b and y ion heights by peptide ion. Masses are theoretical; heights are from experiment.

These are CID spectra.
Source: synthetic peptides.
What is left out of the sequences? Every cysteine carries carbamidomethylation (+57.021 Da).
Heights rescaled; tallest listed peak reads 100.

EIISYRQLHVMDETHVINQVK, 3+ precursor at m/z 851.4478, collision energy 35
243.134:3.4 b2|246.181:0.9 y2|301.187:4.0 y5^2|356.218:14.7 b3|374.240:9.9 y3|419.251:16.7 y7^2|443.250:6.8 b4|469.775:8.0 y8^2|488.283:31.5 y4|502.282:5.9 b8^2
534.296:13.1 y9^2|570.812:100.0 b9^2|601.367:47.2 y5|606.313:22.8 b5|620.346:67.0 b10^2|657.330:18.3 y11^2|685.866:29.5 b11^2|700.435:70.2 y6|706.864:27.8 y12^2|743.380:64.4 b12^2
762.414:30.4 b6|775.393:39.2 y13^2|807.901:72.3 b13^2|837.494:68.8 y7|890.473:19.7 b7|895.965:18.0 y15^2|926.954:26.8 b15^2|938.542:31.2 y8|974.015:11.6 y16^2|976.488:100.0 b16^2
1003.557:62.4 b8|1033.030:28.5 b17^2|1055.547:13.2 y17^2|1067.584:28.7 y9|1090.052:26.7 b18^2|1099.063:37.6 y18^2|1140.616:34.5 b9|1154.081:39.3 b19^2|1155.605:36.9 y19^2|1182.611:35.0 y10
1203.615:75.9 b20^2|1212.147:9.9 y20^2|1239.684:11.4 b10|1313.652:44.6 y11|1370.725:11.7 b11|1412.720:12.3 y12|1485.752:17.3 b12|1549.779:0.6 y13|1614.794:4.3 b13|1662.863:0.9 y14
1715.842:3.3 b14

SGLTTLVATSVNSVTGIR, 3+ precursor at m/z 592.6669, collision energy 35
173.116:1.4 y3^2|175.119:4.9 y1|258.145:12.4 b3|273.174:1.6 y5^2|288.203:6.7 y2|316.690:3.6 y6^2|345.224:10.6 y3|359.193:15.2 b4|373.711:5.3 y7^2|423.246:6.9 y8^2
446.272:16.2 y4|460.240:18.9 b5|466.762:15.5 y9^2|517.285:39.7 y10^2|545.341:22.2 y5|552.804:78.2 y11^2|573.324:100.0 b6|602.338:20.4 y12^2|632.373:37.2 y6|658.880:33.6 y13^2
672.393:40.0 b7|709.404:39.0 y14^2|743.430:18.3 b8|746.416:44.7 y7|759.928:84.6 y15^2|816.470:22.0 y16^2|844.477:16.5 b9|844.981:16.5 y17^2|845.484:12.6 y8|931.509:6.2 b10
932.516:5.8 y9|1030.578:1.1 b11|1033.564:3.1 y10|1104.601:1.4 y11|1144.621:1.9 b12|1231.653:0.3 b13

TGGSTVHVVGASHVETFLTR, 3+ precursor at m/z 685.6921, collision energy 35
216.098:1.9 b3|268.663:1.0 y4^2|276.167:4.0 y2|303.130:2.4 b4|319.187:2.0 y5^2|370.190:1.2 b8^2|389.251:12.3 y3|404.178:3.0 b5|433.243:2.7 y7^2|448.235:1.5 b10^2
501.772:17.4 y8^2|503.246:7.0 b6|527.270:2.4 b12^2|536.319:16.7 y4|545.288:6.1 y9^2|580.807:11.6 y10^2|595.799:33.0 b13^2|609.317:24.8 y11^2|637.367:67.9 y5|640.305:13.9 b7
645.333:42.9 b14^2|658.852:23.9 y12^2|709.855:19.3 b15^2|739.373:16.0 b8|760.379:10.8 b16^2|766.409:59.2 y6|776.915:100.0 y14^2|826.449:26.2 y15^2|833.913:8.4 b17^2|838.442:8.3 b9
865.478:52.7 y7|876.973:14.5 y16^2|890.455:14.3 b18^2|895.463:4.1 b10|920.489:12.8 y17^2|940.979:6.2 b19^2|949.000:26.5 y18^2|966.500:11.3 b11|977.511:8.2 y19^2|1002.537:8.6 y8
1053.532:10.8 b12|1089.569:4.2 y9|1190.591:2.1 b13|1217.627:7.7 y11|1316.696:3.6 y12|1418.702:0.4 b15

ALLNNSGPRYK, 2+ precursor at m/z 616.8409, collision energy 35
185.128:5.3 b2|298.213:5.2 b3|310.176:5.7 y2|354.195:0.5 y6^2|411.217:4.3 y7^2|412.255:4.0 b4|462.257:1.7 b9^2|466.277:3.2 y3|468.238:29.8 y8^2|524.780:100.0 y9^2
526.298:6.5 b5|543.788:4.0 b10^2|563.330:17.1 y4|581.322:22.6 y10^2|620.352:11.7 y5|670.352:1.3 b7|707.383:29.6 y6|767.405:0.4 b8|821.426:27.8 y7|923.506:11.2 b9
935.469:39.1 y8|1048.553:18.4 y9|1086.569:11.0 b10|1161.637:0.2 y10

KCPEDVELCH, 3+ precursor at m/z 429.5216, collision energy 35
145.070:0.2 b2^2|156.077:28.1 y1|215.099:6.0 y3^2|258.118:1.8 b4^2|279.621:11.8 y4^2|289.133:2.6 b2|316.107:30.4 y2|329.155:17.3 y5^2|365.165:76.4 b6^2|386.186:1.4 b3
386.668:5.2 y6^2|429.191:0.3 y3|429.687:0.3 b7^2|451.190:1.3 y7^2|486.229:15.5 b8^2|499.716:5.9 y8^2|515.228:18.9 b4|558.234:100.0 y4|566.244:7.2 b9^2|579.731:7.1 y9^2
630.255:57.2 b5|657.302:3.0 y5|729.324:22.0 b6|772.329:1.2 y6|858.366:3.6 b7

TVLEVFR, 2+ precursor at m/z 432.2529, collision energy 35
175.119:0.9 y1|201.123:49.6 b2|314.207:8.8 b3|322.187:5.9 y2|332.195:17.1 y5^2|381.729:1.1 y6^2|421.256:9.7 y3|443.250:4.4 b4|542.318:2.5 b5|550.298:24.6 y4
663.382:100.0 y5|689.387:0.8 b6|762.451:0.6 y6